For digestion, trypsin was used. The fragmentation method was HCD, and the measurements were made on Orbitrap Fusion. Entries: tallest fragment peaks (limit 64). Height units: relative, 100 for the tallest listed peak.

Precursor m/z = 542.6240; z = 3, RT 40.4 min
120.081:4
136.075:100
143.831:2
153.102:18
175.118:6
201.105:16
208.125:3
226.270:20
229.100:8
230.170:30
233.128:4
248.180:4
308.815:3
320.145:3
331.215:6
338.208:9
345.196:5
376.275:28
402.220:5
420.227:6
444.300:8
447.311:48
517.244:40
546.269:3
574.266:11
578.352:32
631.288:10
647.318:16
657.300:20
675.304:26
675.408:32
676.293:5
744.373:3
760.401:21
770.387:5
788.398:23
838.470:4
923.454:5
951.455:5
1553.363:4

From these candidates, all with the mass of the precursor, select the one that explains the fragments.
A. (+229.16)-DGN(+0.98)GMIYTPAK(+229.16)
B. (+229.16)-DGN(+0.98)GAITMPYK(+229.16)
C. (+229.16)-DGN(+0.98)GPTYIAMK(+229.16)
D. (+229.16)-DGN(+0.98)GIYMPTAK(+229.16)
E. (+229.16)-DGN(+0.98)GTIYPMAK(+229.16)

E. Matched b and y ions stand at 6 for A, 5 for B, 6 for C, 6 for D and 12 for E.

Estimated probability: 0.99
Identified fragments:
Y immonium	136.075
int PM-28	201.105
int PM	229.100
whole tag	230.170
y4^2	338.208
b1	345.196
y1	376.275
b2	402.220
y2	447.311
b3	517.244
a4	546.269
b4	574.266
y3	578.352
b5-18	657.300
y4	675.408
a6	760.401
b6-18	770.387
b6	788.398
y5	838.470
b7	951.455